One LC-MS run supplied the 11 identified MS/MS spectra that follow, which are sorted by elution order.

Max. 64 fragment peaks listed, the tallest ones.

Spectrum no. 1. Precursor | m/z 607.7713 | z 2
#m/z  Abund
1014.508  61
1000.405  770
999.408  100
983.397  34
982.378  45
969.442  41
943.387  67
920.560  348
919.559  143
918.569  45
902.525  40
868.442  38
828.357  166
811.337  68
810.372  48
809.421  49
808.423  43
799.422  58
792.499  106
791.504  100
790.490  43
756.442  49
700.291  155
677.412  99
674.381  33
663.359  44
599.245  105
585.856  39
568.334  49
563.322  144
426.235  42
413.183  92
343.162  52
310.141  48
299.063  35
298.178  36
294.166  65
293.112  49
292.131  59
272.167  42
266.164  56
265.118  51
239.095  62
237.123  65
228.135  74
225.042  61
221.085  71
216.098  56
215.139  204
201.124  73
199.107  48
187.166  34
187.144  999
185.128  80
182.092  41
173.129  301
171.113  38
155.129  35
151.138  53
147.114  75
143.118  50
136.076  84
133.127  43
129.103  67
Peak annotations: y1 at 185.13 | y2 at 413.18 | y4 at 599.25 | y5 at 700.29 | y6 at 828.36 | y7 at 943.39 | y8 at 1000.41 | b2 at 215.14 | y6-NH3 at 811.34 | y8-H2O at 982.38 | a2 at 187.14 | int(LG-CO) at 143.12 | int(LG) at 171.11
Possible peptides:
#1 TLGDQTGEC[+125.0477]R[+10.0083], fairly high, 90%
Neutral mass: 1213.528 Da

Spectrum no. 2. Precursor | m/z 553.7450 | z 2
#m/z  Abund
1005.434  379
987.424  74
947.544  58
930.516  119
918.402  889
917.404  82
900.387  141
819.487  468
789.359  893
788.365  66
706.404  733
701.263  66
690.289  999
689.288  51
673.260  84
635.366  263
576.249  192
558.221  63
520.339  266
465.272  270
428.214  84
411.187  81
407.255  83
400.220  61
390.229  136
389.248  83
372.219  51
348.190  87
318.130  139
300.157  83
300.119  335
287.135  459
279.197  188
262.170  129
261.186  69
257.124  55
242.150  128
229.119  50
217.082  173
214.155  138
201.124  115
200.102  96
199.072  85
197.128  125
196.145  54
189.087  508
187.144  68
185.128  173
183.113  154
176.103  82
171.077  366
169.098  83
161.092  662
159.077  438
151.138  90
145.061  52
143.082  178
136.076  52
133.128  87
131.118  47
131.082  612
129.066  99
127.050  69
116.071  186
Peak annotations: y1 at 185.13 | y2 at 348.19 | y3 at 576.25 | y4 at 690.29 | y5 at 789.36 | y6 at 918.40 | y7 at 1005.43 | b2 at 189.09 | b3 at 318.13 | y4-NH3 at 673.26 | y6-H2O at 900.39 | y7-H2O at 987.42 | b2-H2O at 171.08 | b3-H2O at 300.12 | a2 at 161.09 | int(SE-H2O) at 199.07 | int(EV-CO) at 201.12 | int(SE) at 217.08 | int(EV) at 229.12 | Imm-Y at 136.08
Possible peptides:
#1 TSEVNC[+125.0477]YR[+10.0083], fairly high, 90%
Neutral mass: 1105.475 Da

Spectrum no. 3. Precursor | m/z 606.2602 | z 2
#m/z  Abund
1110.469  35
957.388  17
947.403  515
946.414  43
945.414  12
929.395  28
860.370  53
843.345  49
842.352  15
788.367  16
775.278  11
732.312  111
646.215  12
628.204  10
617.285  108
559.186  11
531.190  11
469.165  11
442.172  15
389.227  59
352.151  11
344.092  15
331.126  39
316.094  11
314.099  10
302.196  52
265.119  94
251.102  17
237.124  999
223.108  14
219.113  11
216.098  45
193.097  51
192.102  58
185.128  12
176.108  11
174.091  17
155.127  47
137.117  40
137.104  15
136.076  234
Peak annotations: y1 at 155.13 | y2 at 302.20 | y3 at 389.23 | y4 at 617.29 | y5 at 732.31 | y6 at 860.37 | y7 at 947.40 | y8 at 1110.47 | b2 at 265.12 | b3 at 352.15 | y1-H2O at 137.12 | y6-H2O at 842.35 | y6-NH3 at 843.35 | y7-H2O at 929.40 | a2 at 237.12 | int(SQ) at 216.10 | int(YS-CO) at 223.11 | int(YS) at 251.10 | int(C[+125.0477]S) at 316.09 | int(SQD) at 331.13 | int(DC[+125.0477]) at 344.09 | int(SQDC[+125.0477]) at 559.19 | Imm-Y at 136.08
Possible peptides:
#1 TYSQDC[+125.0477]SFK[+8.0142], fairly high, 90%
Neutral mass: 1210.506 Da

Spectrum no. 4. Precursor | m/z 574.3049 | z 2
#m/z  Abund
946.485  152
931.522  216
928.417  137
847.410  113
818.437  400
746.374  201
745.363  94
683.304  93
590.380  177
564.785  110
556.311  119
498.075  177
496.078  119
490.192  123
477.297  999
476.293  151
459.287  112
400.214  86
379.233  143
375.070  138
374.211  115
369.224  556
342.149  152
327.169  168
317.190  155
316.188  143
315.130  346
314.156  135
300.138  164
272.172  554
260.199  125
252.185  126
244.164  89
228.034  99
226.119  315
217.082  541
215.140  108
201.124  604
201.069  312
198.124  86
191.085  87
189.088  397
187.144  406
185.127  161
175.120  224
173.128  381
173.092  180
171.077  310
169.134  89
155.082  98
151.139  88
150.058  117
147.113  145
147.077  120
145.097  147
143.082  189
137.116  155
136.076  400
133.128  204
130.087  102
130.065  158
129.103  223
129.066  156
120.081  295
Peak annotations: y1 at 151.14 | y2 at 252.19 | y4 at 477.30 | y5 at 590.38 | y6 at 818.44 | y7 at 931.52 | b2 at 217.08 | y1-H2O at 133.13 | y4-H2O at 459.29 | a2 at 189.09 | int(PQT) at 327.17
Possible peptides:
#1 TDIC[+125.0477]IPQTK[+4.0251], fairly high, 90%
Neutral mass: 1146.595 Da

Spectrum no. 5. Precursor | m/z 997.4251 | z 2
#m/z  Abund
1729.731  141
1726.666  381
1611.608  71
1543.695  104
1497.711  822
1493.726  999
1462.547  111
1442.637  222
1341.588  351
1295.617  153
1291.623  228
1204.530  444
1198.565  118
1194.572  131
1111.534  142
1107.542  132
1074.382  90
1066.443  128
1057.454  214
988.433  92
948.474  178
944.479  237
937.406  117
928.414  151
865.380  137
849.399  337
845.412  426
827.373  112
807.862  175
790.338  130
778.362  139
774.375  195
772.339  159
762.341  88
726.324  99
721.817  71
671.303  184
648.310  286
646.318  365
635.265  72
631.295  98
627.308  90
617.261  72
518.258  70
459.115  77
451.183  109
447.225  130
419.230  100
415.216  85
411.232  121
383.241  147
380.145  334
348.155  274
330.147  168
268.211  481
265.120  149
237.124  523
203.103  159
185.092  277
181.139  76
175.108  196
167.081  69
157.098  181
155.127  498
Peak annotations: y1 at 155.13 | y2 at 268.21 | y3 at 383.24 | y5 at 726.32 | y6 at 827.37 | y7 at 928.41 | y8 at 1057.45 | y9 at 1204.53 | y10 at 1341.59 | y10++ at 671.30 | y11 at 1442.64 | y11++ at 721.82 | y12 at 1543.70 | y12++ at 772.34 | y13++ at 807.86 | y14 at 1729.73 | y14++ at 865.38 | b2 at 265.12 | b3 at 380.15 | b4 at 451.18 | b7 at 790.34 | b8 at 937.41 | b9 at 1066.44 | b13 at 1611.61 | b14 at 1726.67 | b6-H2O at 635.27 | a2 at 237.12 | a7 at 762.34 | prec-H2O++ at 988.43 | int(TT-CO) at 175.11 | int(TT-H2O) at 185.09 | int(TT) at 203.10 | int(C[+125.0477]DD) at 459.12
Possible peptides:
#1 TYDATTHFETTC[+125.0477]DDIK[+8.0142], fairly high, 90%
Neutral mass: 1992.836 Da

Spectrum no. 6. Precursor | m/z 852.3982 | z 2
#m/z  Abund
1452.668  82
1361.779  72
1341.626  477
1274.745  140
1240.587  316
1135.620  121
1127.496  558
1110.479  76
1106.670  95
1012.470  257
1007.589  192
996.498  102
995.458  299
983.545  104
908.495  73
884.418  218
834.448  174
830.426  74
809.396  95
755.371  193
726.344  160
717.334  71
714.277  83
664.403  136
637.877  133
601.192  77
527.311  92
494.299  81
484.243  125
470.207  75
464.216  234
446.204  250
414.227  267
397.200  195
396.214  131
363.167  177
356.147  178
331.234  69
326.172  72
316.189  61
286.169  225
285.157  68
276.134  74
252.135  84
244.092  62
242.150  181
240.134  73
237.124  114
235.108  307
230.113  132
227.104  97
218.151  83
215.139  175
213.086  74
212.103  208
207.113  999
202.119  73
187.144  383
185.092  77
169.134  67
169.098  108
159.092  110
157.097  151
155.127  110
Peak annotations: y1 at 155.13 | y2 at 286.17 | y3 at 414.23 | y4 at 527.31 | y5 at 755.37 | y6 at 884.42 | y7 at 1012.47 | y8 at 1127.50 | y9 at 1240.59 | y10 at 1341.63 | b2 at 235.11 | b3 at 363.17 | b4 at 464.22 | y3-H2O at 396.21 | y3-NH3 at 397.20 | y8-NH3 at 1110.48 | y11-NH3 at 1452.67 | y11-H2O++ at 726.34 | b4-H2O at 446.20 | a2 at 207.11 | int(TL-CO) at 187.14 | int(QT-CO) at 202.12 | int(QT-H2O) at 212.10 | int(TL) at 215.14 | int(QT) at 230.11 | int(IQ) at 242.15 | int(DQ) at 244.09 | int(FQ) at 276.13 | int(C[+125.0477]IQ) at 470.21 | int(DQEC[+125.0477]) at 601.19
Possible peptides:
#1 SFQTLDQEC[+125.0477]IQMK[+8.0142], fairly high, 90%
Neutral mass: 1702.782 Da

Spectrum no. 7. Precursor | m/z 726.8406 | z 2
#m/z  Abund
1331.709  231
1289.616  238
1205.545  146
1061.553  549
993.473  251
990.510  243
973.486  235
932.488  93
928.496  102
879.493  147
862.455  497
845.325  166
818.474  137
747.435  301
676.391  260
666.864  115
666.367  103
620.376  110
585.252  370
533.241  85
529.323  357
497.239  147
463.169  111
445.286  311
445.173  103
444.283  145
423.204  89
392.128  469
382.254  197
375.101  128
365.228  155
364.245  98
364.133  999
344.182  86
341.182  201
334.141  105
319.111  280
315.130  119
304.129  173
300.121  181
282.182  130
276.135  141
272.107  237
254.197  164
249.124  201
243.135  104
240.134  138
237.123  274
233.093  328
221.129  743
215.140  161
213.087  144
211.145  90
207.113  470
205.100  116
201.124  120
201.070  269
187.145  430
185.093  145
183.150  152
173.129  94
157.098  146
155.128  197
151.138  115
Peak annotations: y1 at 155.13 | y2 at 254.20 | y3 at 382.25 | y4 at 529.32 | y5 at 676.39 | y6 at 747.44 | y7 at 862.46 | y8 at 990.51 | y9 at 1061.55 | y10 at 1289.62 | b2 at 392.13 | b3 at 463.17 | y3-H2O at 364.25 | y3-NH3 at 365.23 | y8-NH3 at 973.49 | a2 at 364.13 | int(AQD) at 315.13 | int(DAF) at 334.14 | int(FFQ) at 423.20
Possible peptides:
#1 YC[+125.0477]AQDAFFQVK[+8.0142], fairly high, 90%
Neutral mass: 1451.667 Da

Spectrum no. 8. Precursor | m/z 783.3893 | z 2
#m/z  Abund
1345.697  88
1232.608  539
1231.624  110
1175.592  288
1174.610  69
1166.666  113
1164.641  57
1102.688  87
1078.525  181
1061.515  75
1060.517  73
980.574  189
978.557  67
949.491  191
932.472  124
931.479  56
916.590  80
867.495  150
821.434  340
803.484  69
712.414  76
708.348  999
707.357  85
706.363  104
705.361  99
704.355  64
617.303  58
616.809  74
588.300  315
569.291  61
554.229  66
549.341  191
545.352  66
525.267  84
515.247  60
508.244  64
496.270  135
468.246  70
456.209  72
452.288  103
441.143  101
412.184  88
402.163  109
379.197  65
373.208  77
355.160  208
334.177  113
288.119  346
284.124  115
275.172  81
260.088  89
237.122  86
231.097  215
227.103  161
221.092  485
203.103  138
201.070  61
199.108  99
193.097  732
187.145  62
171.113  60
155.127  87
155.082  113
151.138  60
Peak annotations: y1 at 155.13 | y3 at 496.27 | y5 at 708.35 | y6 at 821.43 | y7 at 949.49 | y8 at 1078.53 | y9 at 1175.59 | y9++ at 588.30 | y10 at 1232.61 | y10++ at 616.81 | y11 at 1345.70 | b2 at 221.09 | b3 at 334.18 | b6 at 617.30 | y7-H2O at 931.48 | y7-NH3 at 932.47 | y8-H2O at 1060.52 | y8-NH3 at 1061.52 | a2 at 193.10 | int(GP) at 155.08 | int(LG) at 171.11 | int(PE-CO) at 199.11 | int(PE) at 227.10 | int(GPE) at 284.12 | int(PEQ) at 355.16 | int(GPEQ) at 412.18 | int(PDC[+125.0477]) at 441.14 | int(PEQL) at 468.25 | int(LPDC[+125.0477]) at 554.23
Possible peptides:
#1 GYLGPEQLPDC[+125.0477]LK[+8.0142], fairly high, 90%
Neutral mass: 1564.764 Da

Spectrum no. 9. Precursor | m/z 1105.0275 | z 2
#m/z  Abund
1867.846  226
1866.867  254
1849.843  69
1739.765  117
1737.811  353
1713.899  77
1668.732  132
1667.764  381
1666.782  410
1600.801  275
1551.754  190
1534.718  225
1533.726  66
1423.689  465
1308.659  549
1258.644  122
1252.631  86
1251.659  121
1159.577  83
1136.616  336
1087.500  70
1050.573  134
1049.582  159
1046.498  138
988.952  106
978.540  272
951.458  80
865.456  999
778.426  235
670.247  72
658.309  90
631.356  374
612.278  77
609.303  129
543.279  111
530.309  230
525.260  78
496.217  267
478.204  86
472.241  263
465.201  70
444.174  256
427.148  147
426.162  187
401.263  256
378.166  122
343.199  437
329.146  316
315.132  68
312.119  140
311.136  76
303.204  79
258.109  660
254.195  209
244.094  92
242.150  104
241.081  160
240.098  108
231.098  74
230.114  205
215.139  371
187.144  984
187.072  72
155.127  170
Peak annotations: y1 at 155.13 | y2 at 254.20 | y3 at 401.26 | y4 at 530.31 | y5 at 631.36 | y6 at 778.43 | y7 at 865.46 | y8 at 978.54 | y9 at 1049.58 | y10 at 1136.62 | y11 at 1251.66 | y12 at 1308.66 | y13 at 1423.69 | y14 at 1551.75 | y15 at 1666.78 | y16 at 1737.81 | y17 at 1866.87 | b2 at 215.14 | b3 at 343.20 | b4 at 472.24 | b5 at 543.28 | b6 at 658.31 | y14-H2O at 1533.73 | y14-NH3 at 1534.72 | y17-NH3 at 1849.84 | y18-H2O++ at 988.95 | b5-H2O at 525.26 | a2 at 187.14 | int(AD) at 187.07 | int(QE-CO) at 230.11 | int(TE) at 231.10 | int(QE-H2O) at 240.10 | int(IQ) at 242.15 | int(DQ) at 244.09 | int(QE) at 258.11 | int(QEA-H2O) at 311.14 | int(ADQ) at 315.13 | int(QEA) at 329.15 | int(FTE) at 378.17 | int(QEAD) at 444.17 | int(SFTE) at 465.20
Possible peptides:
#1 TIQEADQDGDSAISFTEFVK[Label:13C(6)15N(2)], high, 99%
Mods: a heavy SILAC label on K20; Chemical formula: C89[13C]6H145N21[15N]2O37; Calculated mass: 2208.0314 Da; Share of listed intensity explained: 76%; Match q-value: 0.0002; Neutral mass: 2208.040 Da

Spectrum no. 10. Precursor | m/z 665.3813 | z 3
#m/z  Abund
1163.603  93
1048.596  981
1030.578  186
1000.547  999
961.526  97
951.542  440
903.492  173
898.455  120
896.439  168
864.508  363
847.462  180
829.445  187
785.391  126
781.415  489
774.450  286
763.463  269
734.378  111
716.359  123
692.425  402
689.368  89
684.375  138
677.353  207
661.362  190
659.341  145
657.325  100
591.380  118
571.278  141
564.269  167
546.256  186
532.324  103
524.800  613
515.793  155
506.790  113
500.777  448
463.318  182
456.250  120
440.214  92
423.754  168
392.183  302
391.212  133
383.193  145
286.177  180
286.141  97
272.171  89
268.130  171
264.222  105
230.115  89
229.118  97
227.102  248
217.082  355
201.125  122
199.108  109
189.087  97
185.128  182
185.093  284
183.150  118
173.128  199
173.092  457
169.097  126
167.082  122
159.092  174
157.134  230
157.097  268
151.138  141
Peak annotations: y1 at 151.14 | y2 at 264.22 | y4 at 463.32 | y5 at 591.38 | y6 at 692.43 | y7 at 763.46 | y8 at 864.51 | y9 at 951.54 | y10 at 1048.60 | y10++ at 524.80 | b2 at 173.09 | b3 at 286.18 | b5 at 564.27 | b6 at 677.35 | b8 at 847.46 | y8-H2O++ at 423.75 | y10-H2O at 1030.58 | y10-H2O++ at 515.79 | b5-H2O at 546.26 | b6-H2O at 659.34 | b8-H2O at 829.45 | int(GV) at 157.10 | int(AL-CO) at 157.13 | int(PS-H2O) at 167.08 | int(PS) at 185.09 | int(AL) at 185.13 | int(ST) at 189.09 | int(DL-CO) at 201.13 | int(DL) at 229.12 | int(TQ) at 230.12 | int(PST-H2O) at 268.13 | int(PST) at 286.14 | int(LYD) at 392.18
Possible peptides:
#1 TALYDLLGVPSTATQAQIK[Label:2H(4)], fairly high, 90%
Mods: a SILAC label on K19; Chemical formula: C89H144[2H]4N22O29; Calculated mass: 1993.1034 Da; Share of listed intensity explained: 57%; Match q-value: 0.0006; Neutral mass: 1993.122 Da

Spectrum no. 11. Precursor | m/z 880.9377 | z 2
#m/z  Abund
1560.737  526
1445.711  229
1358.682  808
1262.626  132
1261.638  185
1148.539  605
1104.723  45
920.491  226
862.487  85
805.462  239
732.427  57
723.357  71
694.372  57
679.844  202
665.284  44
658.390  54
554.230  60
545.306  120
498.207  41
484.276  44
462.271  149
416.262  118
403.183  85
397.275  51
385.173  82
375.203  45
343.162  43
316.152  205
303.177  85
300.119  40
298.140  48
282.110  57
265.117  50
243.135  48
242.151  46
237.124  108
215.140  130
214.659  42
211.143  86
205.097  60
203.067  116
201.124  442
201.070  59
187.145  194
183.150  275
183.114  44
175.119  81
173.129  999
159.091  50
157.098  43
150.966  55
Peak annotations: y1 at 175.12 | y2 at 303.18 | y3 at 416.26 | y4 at 545.31 | y5 at 658.39 | y6 at 805.46 | y7 at 920.49 | y8 at 1148.54 | y9 at 1261.64 | y10 at 1358.68 | y10++ at 679.84 | y11 at 1445.71 | y11++ at 723.36 | y12 at 1560.74 | b2 at 201.12 | b3 at 316.15 | b4 at 403.18 | b2-H2O at 183.11 | b3-H2O at 298.14 | b4-H2O at 385.17 | a2 at 173.13 | int(PI-CO) at 183.15 | int(DS) at 203.07 | int(PI) at 211.14 | int(LE-CO) at 215.14 | int(LQ) at 242.15 | int(LE) at 243.14 | int(DSP-H2O) at 282.11 | int(DSP) at 300.12 | int(LELQ) at 484.28 | int(PIC[+125.0477]D) at 554.23
Possible peptides:
#1 TVDSPIC[+125.0477]DFLELQR, fairly high, 90%
Neutral mass: 1759.861 Da

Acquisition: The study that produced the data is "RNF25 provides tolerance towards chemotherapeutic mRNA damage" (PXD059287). This sample is of Homo sapiens origin. Sample details: strain: HAP1; material: cells; dose: 5 µM; time: 4 hours; extract: diGly (ubiquitin remnant) peptide enrichment. enzyme=trypsin. Instrument: Q Exactive Plus, HCD.